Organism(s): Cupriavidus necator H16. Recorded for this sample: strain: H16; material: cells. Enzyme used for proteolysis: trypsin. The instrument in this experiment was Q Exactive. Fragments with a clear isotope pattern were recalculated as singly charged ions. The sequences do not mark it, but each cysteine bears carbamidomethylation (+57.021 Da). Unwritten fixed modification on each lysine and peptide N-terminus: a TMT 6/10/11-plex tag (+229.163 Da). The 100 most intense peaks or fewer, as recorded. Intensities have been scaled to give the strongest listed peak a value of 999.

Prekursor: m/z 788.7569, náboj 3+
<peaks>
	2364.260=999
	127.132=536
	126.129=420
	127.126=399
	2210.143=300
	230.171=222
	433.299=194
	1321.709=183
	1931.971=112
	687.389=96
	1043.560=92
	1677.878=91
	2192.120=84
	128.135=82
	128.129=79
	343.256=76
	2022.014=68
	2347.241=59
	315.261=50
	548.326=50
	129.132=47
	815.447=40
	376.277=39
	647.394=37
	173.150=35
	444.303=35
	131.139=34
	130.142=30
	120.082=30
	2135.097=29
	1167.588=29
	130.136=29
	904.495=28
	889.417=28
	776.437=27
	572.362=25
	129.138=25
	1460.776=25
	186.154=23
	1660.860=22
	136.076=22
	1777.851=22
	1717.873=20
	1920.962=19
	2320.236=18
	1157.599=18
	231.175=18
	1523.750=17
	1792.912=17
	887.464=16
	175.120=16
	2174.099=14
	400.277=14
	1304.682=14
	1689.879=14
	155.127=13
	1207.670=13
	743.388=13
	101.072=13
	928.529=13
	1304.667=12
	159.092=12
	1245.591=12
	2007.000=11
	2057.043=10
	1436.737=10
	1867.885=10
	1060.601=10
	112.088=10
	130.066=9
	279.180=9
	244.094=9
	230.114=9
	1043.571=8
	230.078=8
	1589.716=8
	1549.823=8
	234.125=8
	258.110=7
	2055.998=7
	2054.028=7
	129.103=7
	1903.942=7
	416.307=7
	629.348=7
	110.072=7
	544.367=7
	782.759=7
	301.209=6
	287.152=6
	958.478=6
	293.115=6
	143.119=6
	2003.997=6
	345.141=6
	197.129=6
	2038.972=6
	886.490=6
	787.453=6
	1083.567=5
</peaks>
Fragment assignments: 2364.260 (parent); 127.132 (reporter ion); 126.129 (reporter ion); 127.126 (reporter ion); 230.171 (whole tag); 433.299 (y2); 1321.709 (y9); 1931.971 (b14); 687.389 (b4); 1043.560 (b7); 1677.878 (y12); 128.135 (reporter ion); 128.129 (reporter ion); 343.256 (b1); 2022.014 (y15); 315.261 (a1); 548.326 (y3); 129.132 (reporter ion); 815.447 (b5); 376.277 (y1); 647.394 (y4); 444.303 (b2); 131.139 (reporter ion); 130.142 (reporter ion); 120.082 (imm F); 130.136 (reporter ion); 904.495 (y6); 776.437 (y5); 572.362 (b3); 129.138 (reporter ion); 1460.776 (b10); 1660.860 (y12-17); 1717.873 (b12); 1920.962 (y14); 1157.599 (b8); 231.175 (whole tag isotope); 1792.912 (y13); 887.464 (y6-17); 1304.682 (y9-17); 1689.879 (a12); 1207.670 (y8); 101.072 (imm Q); 928.529 (b6); 1304.667 (b9); 1436.737 (y10); 1060.601 (y7); 112.088 (imm R-17); 244.094 (internal-QD); 230.114 (internal-TQ); 1043.571 (y7-17); 230.078 (internal-DN); 1549.823 (y11); 258.110 (internal-QE); 1903.942 (y14-17); 416.307 (a2); 544.367 (a3); 782.759 (parent-18^3); 2003.997 (y15-18); 345.141 (internal-TQD); 886.490 (y6-18); 787.453 (a5)
Best hit: LTQDQLDNFRQEVDGK 99%
Elemental formula: C96[13C]8H168N26[15N]2O34 | Calculated mass: 2363.2487 Da | Precursor mass error: +0.1 ppm | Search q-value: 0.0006 | Protein's organism: Cupriavidus necator | Observed mass: 2363.249 Da